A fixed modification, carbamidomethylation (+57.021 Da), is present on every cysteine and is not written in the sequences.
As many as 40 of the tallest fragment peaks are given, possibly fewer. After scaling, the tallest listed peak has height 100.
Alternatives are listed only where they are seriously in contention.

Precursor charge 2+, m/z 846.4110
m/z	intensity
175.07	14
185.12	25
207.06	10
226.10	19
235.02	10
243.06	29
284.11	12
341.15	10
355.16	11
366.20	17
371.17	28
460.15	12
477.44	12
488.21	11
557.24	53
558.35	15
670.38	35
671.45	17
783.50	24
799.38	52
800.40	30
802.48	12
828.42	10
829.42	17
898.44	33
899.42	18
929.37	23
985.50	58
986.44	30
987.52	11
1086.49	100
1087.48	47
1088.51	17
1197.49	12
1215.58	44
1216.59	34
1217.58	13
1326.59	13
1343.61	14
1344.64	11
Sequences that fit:
1. FSNQETSVEIGESVR[Label:13C(6)15N(4)] 0.99
Modifications: a heavy SILAC label on R15
Formula: C64[13C]6H112N16[15N]4O28
Theoretical neutral mass: 1690.8038 Da
Error: +2.2 ppm
Intensity explained: 74%
Cleavages seen: 12 of 14
Species: Homo sapiens
Ion assignments: 185.12 [y1]; 207.06 [a2]; 235.02 [b2]; 284.11 [y2]; 371.17 [y3]; 460.15 [b4-NH3]; 557.24 [y5]; 558.35 [y5 13C]; 670.38 [y6]; 671.45 [y6 13C]; 799.38 [y7]; 800.40 [y7 13C]; 898.44 [y8]; 899.42 [y8 13C]; 985.50 [y9]; 986.44 [y9 13C]; 1086.49 [y10]; 1087.48 [y10 13C]; 1197.49 [y11-H2O]; 1215.58 [y11]; 1216.59 [y11 13C]; 1326.59 [y12-NH3]; 1343.61 [y12]; 1344.64 [y12 13C]

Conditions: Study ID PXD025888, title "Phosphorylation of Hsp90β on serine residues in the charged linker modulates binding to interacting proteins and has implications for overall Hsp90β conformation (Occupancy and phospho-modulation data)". The sample analysed here came from Homo sapiens. Acquisition was done on Orbitrap Fusion. Low-resolution MS/MS; allow 0.5 m/z on fragment masses.